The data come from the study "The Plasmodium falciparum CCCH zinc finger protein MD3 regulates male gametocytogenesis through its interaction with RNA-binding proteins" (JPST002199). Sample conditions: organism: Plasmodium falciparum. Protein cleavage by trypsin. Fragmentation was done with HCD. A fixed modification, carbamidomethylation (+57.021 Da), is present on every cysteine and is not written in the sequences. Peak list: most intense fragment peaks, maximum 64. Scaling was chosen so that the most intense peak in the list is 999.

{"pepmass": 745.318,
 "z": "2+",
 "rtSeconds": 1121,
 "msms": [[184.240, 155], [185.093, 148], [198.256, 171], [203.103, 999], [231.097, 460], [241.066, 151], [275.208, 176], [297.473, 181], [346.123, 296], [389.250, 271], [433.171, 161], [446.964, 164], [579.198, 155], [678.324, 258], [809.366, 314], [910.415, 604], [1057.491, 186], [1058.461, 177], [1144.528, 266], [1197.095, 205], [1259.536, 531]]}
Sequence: TEDSFTMCENKK (0.99)
Modified residues: only the fixed ones
Elemental formula: C60H96N16O24S2
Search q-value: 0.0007
Residues whose order the peaks leave open: T1-E2, C8-E9
Identified fragments: y2 +KK (275.208), y3 +N (389.250), y5 +CE (678.324), y6 +M (809.366), y7 +T (910.415), y8 +F (1057.491), y9 +S (1144.528), y10 +D (1259.536), b2 +TE (231.097), b3 +D (346.123), a2 (203.103)